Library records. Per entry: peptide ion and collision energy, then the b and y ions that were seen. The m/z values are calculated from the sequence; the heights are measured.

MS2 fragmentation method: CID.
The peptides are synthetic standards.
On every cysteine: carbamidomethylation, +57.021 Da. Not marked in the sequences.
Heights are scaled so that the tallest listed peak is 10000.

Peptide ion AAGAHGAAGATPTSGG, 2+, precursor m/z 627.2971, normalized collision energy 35
- 836.401	10000 (b11)
- 418.193	7202 (y5)
- 735.353	3601 (b10)
- 519.241	3101 (y6)
- 561.270	1600 (b14²⁺)
- 590.278	1000 (y7)
- 418.704	900 (b11²⁺)
- 607.295	900 (b8)
- 1034.501	900 (b13)
- 517.754	700 (b13²⁺)
- 536.258	600 (b7)
- 647.299	600 (y8)
- 718.337	600 (y9)
- 556.260	400 (y14²⁺)
- 220.093	300 (y3)
- 664.316	200 (b9)
- 321.140	100 (y4)
- 408.199	100 (b5)

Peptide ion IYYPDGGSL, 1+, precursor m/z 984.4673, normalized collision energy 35
- 545.257	10000 (y6)
- 708.320	7998 (y7)
- 853.373	1300 (b8)
- 766.341	900 (b7)
- 709.319	500 (b6)
- 652.298	400 (b5)
- 440.218	200 (b3)
- 871.383	200 (y8)

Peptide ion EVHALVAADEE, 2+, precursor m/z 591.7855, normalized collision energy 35
- 518.259	10000 (b10²⁺)
- 649.367	8501 (b6)
- 791.441	7998 (b8)
- 534.204	7700 (y5)
- 720.404	6499 (b7)
- 1035.510	6001 (b10)
- 906.468	4800 (b9)
- 392.130	3899 (y3)
- 463.167	2700 (y4)
- 550.298	2300 (b5)
- 633.273	1600 (y6)
- 527.264	1400 (y10²⁺)
- 453.738	1300 (b9²⁺)
- 277.103	1100 (y2)
- 437.214	600 (b4)
- 477.730	400 (y9²⁺)
- 366.177	300 (b3)
- 746.357	300 (y7)
- 817.394	300 (y8)
- 954.453	300 (y9)
- 360.706	200 (b7²⁺)
- 396.224	200 (b8²⁺)
- 229.118	100 (b2)

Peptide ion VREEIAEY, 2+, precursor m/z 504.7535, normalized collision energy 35
- 827.426	10000 (b7)
- 698.383	3899 (b6)
- 182.081	3501 (y1)
- 414.217	3000 (b7²⁺)
- 627.346	2600 (b5)
- 382.161	1200 (y3)
- 495.245	1200 (y4)
- 311.124	1000 (y2)
- 514.262	400 (b4)
- 256.177	200 (b2)
- 349.695	200 (b6²⁺)
- 753.330	200 (y6)

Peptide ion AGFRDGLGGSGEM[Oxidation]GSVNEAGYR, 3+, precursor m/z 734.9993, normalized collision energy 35
- 709.326	10000 (y6)
- 952.448	7002 (y9)
- 717.368	5400 (b7)
- 626.275	4800 (b13²⁺)
- 808.395	4500 (y7)
- 466.241	3999 (y4)
- 869.378	3999 (b18²⁺)
- 550.245	3601 (y10²⁺)
- 895.427	3301 (y8)
- 698.302	3201 (b15²⁺)
- 395.204	3101 (y3)
- 904.897	3000 (b19²⁺)
- 595.283	2700 (y5)
- 918.443	2700 (b10)
- 1104.507	2500 (b12)
- 552.757	2400 (b12²⁺)
- 654.786	2100 (b14²⁺)
- 715.304	2100 (y14²⁺)
- 643.278	2000 (y12²⁺)
- 804.857	2000 (b17²⁺)
- 1099.484	2000 (y10)
- 774.389	1801 (b8)
- 831.411	1600 (b9)
- 747.836	1400 (b16²⁺)
- 1014.939	1400 (b21²⁺)
- 828.868	1300 (y17²⁺)
- 686.794	1100 (y13²⁺)
- 886.381	1100 (y18²⁺)
- 975.464	1100 (b11)
- 547.262	900 (b5)
- 432.235	800 (b4)
- 933.408	800 (b20²⁺)
- 743.815	700 (y15²⁺)
- 964.432	600 (y19²⁺)
- 338.182	500 (y2)
- 604.284	500 (b6)
- 800.357	500 (y16²⁺)
- 614.767	400 (y11²⁺)
- 1251.542	400 (b13)
- 476.728	300 (y9²⁺)
- 488.236	300 (b11²⁺)
- 1228.526	200 (y11)
- 1285.548	200 (y12)
- 1494.664	200 (b16)
- 274.135	100 (b5²⁺)
- 404.701	100 (y7²⁺)
- 459.725	100 (b10²⁺)
- 1037.966	100 (y20²⁺)
- 1308.564	100 (b14)

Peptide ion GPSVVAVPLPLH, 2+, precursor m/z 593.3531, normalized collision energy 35
- 576.350	10000 (y5)
- 746.456	8501 (y7)
- 675.419	3601 (y6)
- 610.356	2800 (b7)
- 440.250	2100 (b5)
- 366.214	1600 (y3)
- 511.287	1500 (b6)
- 845.524	900 (y8)
- 820.493	800 (b9)
- 423.266	600 (y8²⁺)
- 564.842	600 (y11²⁺)
- 1030.630	600 (b11)
- 341.182	300 (b4)
- 479.298	300 (y4)
- 1031.625	300 (y10)

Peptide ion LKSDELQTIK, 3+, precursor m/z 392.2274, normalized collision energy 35
- 489.303	10000 (y4)
- 343.690	6201 (b6²⁺)
- 361.245	5400 (y3)
- 573.288	4900 (b5)
- 287.148	1801 (b5²⁺)
- 407.719	1801 (b7²⁺)
- 531.295	1801 (y9²⁺)
- 301.697	1700 (y5²⁺)
- 458.243	1700 (b8²⁺)
- 242.186	1300 (b2)
- 602.387	1300 (y5)
- 686.372	1300 (b6)
- 467.248	1100 (y8²⁺)
- 245.155	1000 (y4²⁺)
- 147.113	900 (y1)
- 222.626	800 (b4²⁺)
- 260.197	600 (y2)
- 130.602	500 (y2²⁺)
- 444.245	500 (b4)
- 514.785	300 (b9²⁺)
- 731.430	200 (y6)
- 915.478	100 (b8)

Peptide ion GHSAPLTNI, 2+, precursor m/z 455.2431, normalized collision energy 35
- 778.384	10000 (b8)
- 389.696	9302 (b8²⁺)
- 664.341	5400 (b7)
- 563.294	4299 (b6)
- 246.145	3601 (y2)
- 347.193	2700 (y3)
- 353.157	1500 (b4)
- 557.329	1500 (y5)
- 132.102	800 (y1)
- 332.674	600 (b7²⁺)
- 426.732	500 (y8²⁺)
- 282.120	300 (b3)
- 225.608	200 (b5²⁺)
- 195.088	100 (b2)
- 715.398	100 (y7)